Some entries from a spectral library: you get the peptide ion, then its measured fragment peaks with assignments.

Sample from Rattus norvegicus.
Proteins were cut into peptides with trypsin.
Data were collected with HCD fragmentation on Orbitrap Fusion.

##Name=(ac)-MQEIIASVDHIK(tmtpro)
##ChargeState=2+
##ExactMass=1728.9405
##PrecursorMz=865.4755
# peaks
[146.063, 8] = a1;
[173.499, 14];
[174.058, 15] = b1;
[230.113, 3] = internal-QE-CO;
[230.170, 4];
[233.180, 2];
[240.098, 5] = internal-QE-H2O;
[241.082, 10];
[243.134, 2] = internal-EI;
[253.093, 3] = internal-DH;
[258.108, 65] = internal-QE;
[302.117, 55] = b2;
[305.214, 8] = whole tag;
[348.256, 5];
[351.235, 8];
[354.165, 2];
[371.192, 8] = internal-QEI;
[384.187, 3];
[388.288, 3];
[403.164, 3] = a3;
[408.748, 3];
[411.198, 3];
[414.133, 4] = b3-NH3;
[418.298, 3];
[431.159, 100] = b3;
[435.292, 2];
[439.193, 5] = internal-SVDH;
[450.317, 2];
[451.280, 2];
[451.320, 58] = y1;
[482.235, 3];
[489.335, 8];
[501.799, 5] = y6++;
[508.300, 3];
[510.230, 6];
[516.248, 5] = a4;
[537.317, 7] = y7++;
[544.243, 42] = b4;
[552.277, 3];
[564.403, 31] = y2;
[593.858, 5] = y8++;
[595.319, 5];
[602.419, 15];
[621.386, 4];
[623.314, 9];
[650.400, 3] = y9++;
[657.327, 12] = b5;
[701.462, 30] = y3;
[728.364, 3] = b6;
[734.469, 3];
[736.397, 3];
[756.492, 3];
[816.489, 17] = y4;
[829.415, 4];
[915.558, 6] = y5;
[928.484, 3];
[1002.589, 16] = y6;
[1041.567, 3];
[1055.614, 3] = y7-H2O;
[1073.625, 22] = y7;
[1154.651, 5];
[1166.549, 2] = b10;
[1186.709, 16] = y8;
[1299.795, 3] = y9
Conf.: 99%

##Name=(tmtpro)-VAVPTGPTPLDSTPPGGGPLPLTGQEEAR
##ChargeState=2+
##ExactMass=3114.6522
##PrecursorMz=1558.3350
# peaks
[138.055, 5];
[173.500, 32];
[175.119, 5] = y1;
[183.149, 2];
[199.108, 2] = internal-PT;
[204.087, 4];
[230.170, 7];
[233.180, 3];
[238.119, 3] = internal-PTG-H2O;
[246.156, 4] = y2;
[256.129, 3] = internal-PTG;
[268.129, 2];
[304.230, 2];
[305.214, 13] = whole tag;
[309.156, 2] = internal-PPGG;
[326.171, 5] = internal-PLD;
[366.177, 3] = internal-PPGGG;
[376.288, 19] = a1;
[403.280, 2];
[403.299, 2];
[404.283, 56] = b1;
[418.298, 2];
[426.236, 2];
[434.256, 2];
[436.220, 5];
[438.272, 2];
[447.325, 3] = a2;
[451.320, 5];
[454.230, 3] = internal-PTGPT;
[474.317, 3];
[475.320, 100] = b2;
[476.964, 2];
[495.940, 2];
[535.287, 2];
[546.393, 18] = a3;
[548.319, 5];
[564.934, 2];
[574.388, 71] = b3;
[576.313, 2];
[604.344, 2];
[620.320, 3];
[689.322, 4] = y6;
[703.699, 2];
[772.488, 7] = b5;
[780.395, 2];
[788.411, 4] = y16++;
[788.912, 6] = y16++ M+1;
[790.368, 3] = y7;
[829.511, 3] = b6;
[854.462, 2];
[929.429, 2];
[953.395, 2];
[1000.508, 12] = y9;
[1027.613, 3] = b8;
[1199.251, 2];
[1210.643, 2] = y11;
[1354.654, 2];
[1368.027, 2];
[1478.755, 2] = y15;
[1575.813, 6] = y16;
[1576.819, 9] = y16 M+1;
[1673.852, 2];
[1734.646, 2];
[1764.897, 5]
Conf.: 99%

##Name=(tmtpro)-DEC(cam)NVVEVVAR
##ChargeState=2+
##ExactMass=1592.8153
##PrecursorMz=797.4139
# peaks
[158.092, 8] = y1-NH3;
[173.499, 21];
[175.119, 59] = y1;
[229.118, 13];
[229.130, 11] = y2-NH3;
[230.170, 38];
[233.180, 11];
[246.156, 12] = y2;
[305.215, 29] = whole tag;
[323.225, 7];
[328.187, 9] = internal-VVE;
[345.225, 9] = y3;
[348.257, 7];
[366.678, 7];
[390.304, 13];
[412.182, 8];
[418.299, 34];
[420.242, 34] = b1;
[444.293, 52] = y4;
[447.720, 10];
[451.320, 12];
[457.244, 18];
[457.746, 23];
[461.717, 32];
[471.242, 18];
[471.743, 28];
[511.251, 16];
[519.346, 18];
[549.284, 11] = b2;
[573.335, 9] = y5;
[654.415, 9];
[664.399, 7];
[672.404, 13] = y6;
[682.410, 12];
[709.314, 8] = b3;
[741.445, 12];
[765.439, 7];
[771.472, 10] = y7;
[788.411, 12] = prec-H2O++;
[804.417, 19];
[823.358, 37] = b4;
[868.488, 9] = y8-NH3;
[885.514, 7] = y8;
[894.432, 6] = a5;
[922.426, 38] = b5;
[1021.494, 12] = b6;
[1045.546, 21] = y9;
[1150.536, 26] = b7;
[1174.588, 71] = y10;
[1249.606, 7] = b8;
[1289.617, 12];
[1364.660, 13];
[1415.662, 12];
[1416.662, 13];
[1418.672, 7];
[1420.681, 10];
[1421.679, 23];
[1432.686, 51];
[1433.687, 85];
[1435.696, 46];
[1437.702, 57];
[1438.704, 100];
[1462.688, 6];
[1467.701, 7]
Conf.: 99%

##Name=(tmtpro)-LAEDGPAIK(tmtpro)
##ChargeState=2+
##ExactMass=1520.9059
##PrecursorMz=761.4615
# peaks
[169.097, 4] = internal-PA;
[173.150, 4];
[173.500, 41];
[230.170, 43];
[232.177, 7];
[233.180, 15];
[248.193, 7];
[276.216, 4];
[305.214, 57] = whole tag;
[322.241, 5];
[323.225, 17];
[339.203, 3] = internal-GPAI;
[348.256, 8];
[376.288, 4];
[388.288, 12];
[390.304, 36] = a1;
[404.283, 4];
[417.296, 5];
[418.298, 85] = b1;
[419.257, 5];
[434.258, 4];
[451.320, 100] = y1;
[461.341, 4] = a2;
[466.331, 7];
[489.335, 27] = b2;
[496.769, 6];
[503.388, 4];
[531.382, 16];
[541.225, 4];
[546.358, 4];
[548.373, 5];
[564.404, 21] = y2;
[618.378, 15] = b3;
[620.336, 9];
[629.379, 4];
[635.399, 4];
[635.442, 5] = y3;
[655.854, 5];
[696.450, 5];
[709.417, 12];
[732.493, 28] = y4;
[733.405, 59] = b4;
[752.455, 4] = prec-H2O++;
[778.461, 4];
[789.515, 74] = y5;
[790.427, 16] = b5;
[875.513, 5];
[904.544, 11] = y6;
[930.518, 8] = a7;
[958.516, 28] = b7;
[992.533, 23];
[1033.586, 7] = y7;
[1043.608, 6] = a8;
[1071.601, 14] = b8;
[1104.621, 10] = y8;
[1217.707, 4];
[1292.750, 7];
[1346.773, 4];
[1360.778, 8];
[1361.775, 20];
[1362.775, 21];
[1364.789, 21];
[1365.789, 28];
[1366.794, 32]
Conf.: 99%